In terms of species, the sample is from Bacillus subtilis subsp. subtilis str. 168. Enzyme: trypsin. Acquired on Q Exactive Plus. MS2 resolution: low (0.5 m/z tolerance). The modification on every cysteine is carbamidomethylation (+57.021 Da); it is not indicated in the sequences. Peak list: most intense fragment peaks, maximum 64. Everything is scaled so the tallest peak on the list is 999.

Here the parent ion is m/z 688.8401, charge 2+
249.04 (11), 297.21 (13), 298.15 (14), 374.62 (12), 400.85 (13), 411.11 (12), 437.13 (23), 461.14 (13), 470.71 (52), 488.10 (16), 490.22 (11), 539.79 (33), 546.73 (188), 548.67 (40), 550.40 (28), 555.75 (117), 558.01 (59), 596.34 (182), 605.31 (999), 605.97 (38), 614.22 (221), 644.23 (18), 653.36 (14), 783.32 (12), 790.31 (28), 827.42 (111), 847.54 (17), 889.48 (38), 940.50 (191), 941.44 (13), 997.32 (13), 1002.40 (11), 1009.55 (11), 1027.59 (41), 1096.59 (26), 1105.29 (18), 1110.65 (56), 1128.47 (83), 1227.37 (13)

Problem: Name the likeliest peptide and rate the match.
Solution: DRPEETVISTVM
How sure: 0.99

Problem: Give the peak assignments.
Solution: y4 at 437.13 | b8++ at 470.71 | y5 at 550.40 | b10-H2O++ at 555.75 | b11-H2O++ at 605.31 | b11++ at 614.22 | b7 at 827.42 | b8 at 940.50 | b8 iso1 at 941.44 | b9 at 1027.59 | b10-H2O at 1110.65 | b10 at 1128.47